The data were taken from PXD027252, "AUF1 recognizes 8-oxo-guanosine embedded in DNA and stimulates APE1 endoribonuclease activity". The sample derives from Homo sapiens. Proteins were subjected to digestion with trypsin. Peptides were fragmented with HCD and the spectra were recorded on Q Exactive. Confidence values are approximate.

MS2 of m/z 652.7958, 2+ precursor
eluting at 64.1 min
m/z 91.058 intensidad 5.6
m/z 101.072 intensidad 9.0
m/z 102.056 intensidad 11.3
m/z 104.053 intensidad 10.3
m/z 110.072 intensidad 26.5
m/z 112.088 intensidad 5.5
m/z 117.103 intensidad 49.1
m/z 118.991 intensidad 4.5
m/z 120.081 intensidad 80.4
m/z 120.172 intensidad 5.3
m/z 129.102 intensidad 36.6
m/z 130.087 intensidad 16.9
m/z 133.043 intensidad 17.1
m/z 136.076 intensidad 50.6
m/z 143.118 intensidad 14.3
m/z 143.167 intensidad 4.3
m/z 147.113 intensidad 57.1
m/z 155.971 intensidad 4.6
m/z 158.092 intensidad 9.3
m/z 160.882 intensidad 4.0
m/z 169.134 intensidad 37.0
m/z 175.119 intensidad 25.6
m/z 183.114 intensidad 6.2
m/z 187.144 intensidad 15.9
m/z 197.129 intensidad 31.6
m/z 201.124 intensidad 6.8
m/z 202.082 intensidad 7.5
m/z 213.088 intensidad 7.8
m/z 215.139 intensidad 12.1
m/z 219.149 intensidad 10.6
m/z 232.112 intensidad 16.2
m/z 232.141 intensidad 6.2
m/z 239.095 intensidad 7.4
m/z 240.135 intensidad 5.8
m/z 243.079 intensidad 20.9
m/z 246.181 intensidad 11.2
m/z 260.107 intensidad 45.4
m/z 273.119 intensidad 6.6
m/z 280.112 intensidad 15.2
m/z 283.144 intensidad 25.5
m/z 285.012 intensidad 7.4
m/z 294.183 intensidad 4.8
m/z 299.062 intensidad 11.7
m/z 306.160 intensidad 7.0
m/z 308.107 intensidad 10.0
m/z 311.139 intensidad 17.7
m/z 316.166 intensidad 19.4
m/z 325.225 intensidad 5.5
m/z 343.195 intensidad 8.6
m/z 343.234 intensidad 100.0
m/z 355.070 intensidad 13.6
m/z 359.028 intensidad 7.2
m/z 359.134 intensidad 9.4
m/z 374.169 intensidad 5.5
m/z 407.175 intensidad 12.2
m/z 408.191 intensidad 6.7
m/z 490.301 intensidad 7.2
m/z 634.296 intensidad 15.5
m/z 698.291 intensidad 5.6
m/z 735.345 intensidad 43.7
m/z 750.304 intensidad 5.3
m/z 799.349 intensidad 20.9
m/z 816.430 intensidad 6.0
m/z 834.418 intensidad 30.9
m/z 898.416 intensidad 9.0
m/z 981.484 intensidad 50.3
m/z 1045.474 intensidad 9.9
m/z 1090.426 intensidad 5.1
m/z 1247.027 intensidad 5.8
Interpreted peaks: y1 +R at 175.119, y2 +G at 232.141, y6 at 698.291, y7 +T at 799.349, y8 +V at 898.416, y9 +F at 1045.474, b2 +VC(+57.02) at 260.107, b3 +F at 407.175, y1-NH3 at 158.092, y3-NH3 at 316.166, y6-CH4SO at 634.296, y7-CH4SO at 735.345, y8-CH4SO at 834.418, y9-CH4SO at 981.484, a2 at 232.112, M immonium at 104.053, R-NH3 immonium at 112.088, F immonium at 120.081, C(cam) immonium at 133.043
Hits:
1. VC(+57.02)FVTSM(+15.99)MTGR (0.55)
2. VC(+57.02)FVTSMM(+15.99)TGR (0.40)
Positional isomers that this scan does not fully resolve.
Species: Homo sapiens
Precursor neutral mass: 1303.577 Da